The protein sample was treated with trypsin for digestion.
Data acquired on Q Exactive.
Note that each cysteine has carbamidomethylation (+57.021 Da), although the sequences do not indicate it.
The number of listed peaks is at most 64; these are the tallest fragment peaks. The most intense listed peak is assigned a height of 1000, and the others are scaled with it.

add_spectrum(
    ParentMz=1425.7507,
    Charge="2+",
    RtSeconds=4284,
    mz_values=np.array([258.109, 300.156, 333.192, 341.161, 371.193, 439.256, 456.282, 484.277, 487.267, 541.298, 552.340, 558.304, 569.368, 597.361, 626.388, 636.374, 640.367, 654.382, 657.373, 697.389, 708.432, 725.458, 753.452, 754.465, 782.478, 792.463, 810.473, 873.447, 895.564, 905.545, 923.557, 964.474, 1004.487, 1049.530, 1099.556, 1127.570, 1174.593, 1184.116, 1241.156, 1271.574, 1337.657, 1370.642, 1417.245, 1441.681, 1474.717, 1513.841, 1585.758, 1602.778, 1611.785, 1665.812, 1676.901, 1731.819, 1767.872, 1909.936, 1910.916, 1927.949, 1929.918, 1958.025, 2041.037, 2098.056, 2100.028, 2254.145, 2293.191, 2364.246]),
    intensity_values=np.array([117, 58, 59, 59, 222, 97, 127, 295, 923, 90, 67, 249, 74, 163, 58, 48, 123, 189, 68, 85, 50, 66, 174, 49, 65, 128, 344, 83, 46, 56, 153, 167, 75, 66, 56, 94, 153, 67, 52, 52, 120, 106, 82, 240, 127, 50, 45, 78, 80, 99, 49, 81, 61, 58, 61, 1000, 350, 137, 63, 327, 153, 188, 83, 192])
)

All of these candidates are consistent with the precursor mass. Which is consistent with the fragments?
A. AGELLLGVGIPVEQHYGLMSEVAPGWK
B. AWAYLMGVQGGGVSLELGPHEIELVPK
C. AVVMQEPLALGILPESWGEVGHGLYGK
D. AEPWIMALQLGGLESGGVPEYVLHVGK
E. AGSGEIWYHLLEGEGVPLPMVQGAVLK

Choice A (AGELLLGVGIPVEQHYGLMSEVAPGWK).

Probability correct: 0.99
Fragment ions:
  258.109 b3
  300.156 internal-GEL
  333.192 y2
  341.161 internal-PGW
  371.193 b4
  439.256 internal-IPVE
  456.282 a5
  484.277 b5
  487.267 y4
  558.304 y5
  569.368 a6
  597.361 b6
  626.388 a7
  636.374 b7-H2O
  654.382 b7
  657.373 y6
  725.458 a8
  753.452 b8
  754.465 b8 isotope
  782.478 a9
  792.463 b9-H2O
  810.473 b9
  873.447 y8
  895.564 a10
  905.545 b10-H2O
  923.557 b10
  964.474 y17^2+
  1004.487 y9
  1049.530 y19^2+
  1099.556 y10-H2O
  1127.570 y21^2+
  1174.593 y11
  1184.116 y22^2+
  1337.657 y12
  1417.245 precursor-NH3^2+
  1474.717 y13
  1513.841 b15
  1585.758 y14-NH3
  1602.778 y14
  1676.901 b16
  1731.819 y15
  1909.936 y17-H2O
  1910.916 y17-NH3
  1927.949 y17
  2041.037 y18
  2098.056 y19
  2254.145 y21
  2293.191 b22
  2364.246 b23